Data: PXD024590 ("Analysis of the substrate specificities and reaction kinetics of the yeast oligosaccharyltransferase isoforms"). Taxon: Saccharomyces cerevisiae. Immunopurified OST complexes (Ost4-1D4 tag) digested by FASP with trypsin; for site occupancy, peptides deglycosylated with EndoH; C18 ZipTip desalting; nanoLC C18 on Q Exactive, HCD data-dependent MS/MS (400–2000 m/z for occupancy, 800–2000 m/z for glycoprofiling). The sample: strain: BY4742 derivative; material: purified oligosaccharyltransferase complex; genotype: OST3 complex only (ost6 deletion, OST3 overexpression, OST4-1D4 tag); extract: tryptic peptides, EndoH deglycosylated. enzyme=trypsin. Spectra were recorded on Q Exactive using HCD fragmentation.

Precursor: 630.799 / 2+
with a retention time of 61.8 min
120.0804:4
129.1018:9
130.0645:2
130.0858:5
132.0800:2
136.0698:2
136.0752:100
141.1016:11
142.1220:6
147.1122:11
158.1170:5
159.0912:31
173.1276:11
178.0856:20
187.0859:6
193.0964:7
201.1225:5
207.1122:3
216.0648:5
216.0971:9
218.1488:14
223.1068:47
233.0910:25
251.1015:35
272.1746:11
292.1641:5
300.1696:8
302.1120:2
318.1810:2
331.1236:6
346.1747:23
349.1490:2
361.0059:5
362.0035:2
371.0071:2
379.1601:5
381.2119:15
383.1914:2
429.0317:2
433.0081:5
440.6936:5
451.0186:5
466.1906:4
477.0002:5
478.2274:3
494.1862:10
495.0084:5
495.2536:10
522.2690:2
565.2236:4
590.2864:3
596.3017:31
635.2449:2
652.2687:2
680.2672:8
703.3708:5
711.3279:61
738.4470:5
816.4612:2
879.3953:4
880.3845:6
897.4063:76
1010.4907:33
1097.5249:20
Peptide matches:
1. YSLWDTNYAK (prob. 0.99)
Formula: C59H81N13O18; Explained intensity: 79%; Bonds covered: 9 of 9; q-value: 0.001; Source protein: Dolichyl-diphosphooligosaccharide--protein glycosyltransferase subunit STT3 (STT3, P39007); Measured neutral mass: 1259.583 Da; Peptide ends: one end was not made by the enzyme
Marked peaks:
| m/z | ion |
|---|---|
| 136.0752 | Imm-Y |
| 897.4063 | y7 |
| 711.3279 | y6 |
| 223.1068 | a2 |
| 251.1015 | b2 |
| 1010.4907 | y8 |
| 159.0912 | Imm-W |
| 596.3017 | y5 |
| 233.0910 | b2-H2O |
| 346.1747 | b3-H2O |
| 1097.5249 | y9 |
| 381.2119 | y3 |
| 218.1488 | y2 |
| 147.1122 | y1 |
| 272.1746 | int. LW-CO |
| 494.1862 | int. DTNY |
| 495.2536 | y4 |
| 129.1018 | y1-H2O |
| 216.0971 | int. TN |
| 300.1696 | int. LW |
| 331.1236 | int. DTN |
| 880.3845 | b7 |
| 440.6936 | y7-NH3++ |
| 201.1225 | y2-NH3 |
| 130.0858 | y1-NH3 |
| 379.1601 | int. TNY |
| 879.3953 | y7-H2O |
| 478.2274 | y4-NH3 |
| 349.1490 | int. NYA |
| 302.1120 | int. WD |